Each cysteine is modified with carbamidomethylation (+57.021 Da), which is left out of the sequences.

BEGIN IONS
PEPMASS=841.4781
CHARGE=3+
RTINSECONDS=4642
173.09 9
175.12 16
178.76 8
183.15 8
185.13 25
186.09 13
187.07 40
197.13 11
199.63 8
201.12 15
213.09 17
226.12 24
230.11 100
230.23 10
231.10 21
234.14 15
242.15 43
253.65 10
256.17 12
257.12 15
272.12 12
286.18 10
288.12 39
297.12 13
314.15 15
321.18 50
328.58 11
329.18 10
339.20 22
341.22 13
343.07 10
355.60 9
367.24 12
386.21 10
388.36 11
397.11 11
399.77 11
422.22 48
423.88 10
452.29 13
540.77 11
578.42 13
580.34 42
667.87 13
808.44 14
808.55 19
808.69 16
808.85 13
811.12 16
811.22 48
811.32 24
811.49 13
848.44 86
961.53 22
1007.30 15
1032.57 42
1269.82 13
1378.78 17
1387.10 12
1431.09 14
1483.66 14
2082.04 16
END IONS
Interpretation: AGLPAGLLQVVTGEAIAIGQQLTSSK (prob. 90%)
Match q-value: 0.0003 | Order not fixed by the main ion series: A1-L3, A5-L7, L8-I16, G19-L22, S25-K26
Interpreted peaks:
- int PAG, 226.12
- y2, 234.14
- b3, 242.15
- int AIA, 256.17
- int TGE, 288.12
- int GQQ, 314.15
- y3, 321.18
- b4, 339.20
- int LQV, 341.22
- y4, 422.22
- int PAGLL, 452.29
- b7, 580.34
- y8, 848.44
- y9, 961.53
- y10, 1032.57

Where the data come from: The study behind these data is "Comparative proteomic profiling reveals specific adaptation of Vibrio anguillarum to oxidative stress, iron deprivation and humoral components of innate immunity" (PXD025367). Source organism: Vibrio anguillarum. The sample was digested using trypsin. Fragment spectra were generated by HCD and measured on Q Exactive.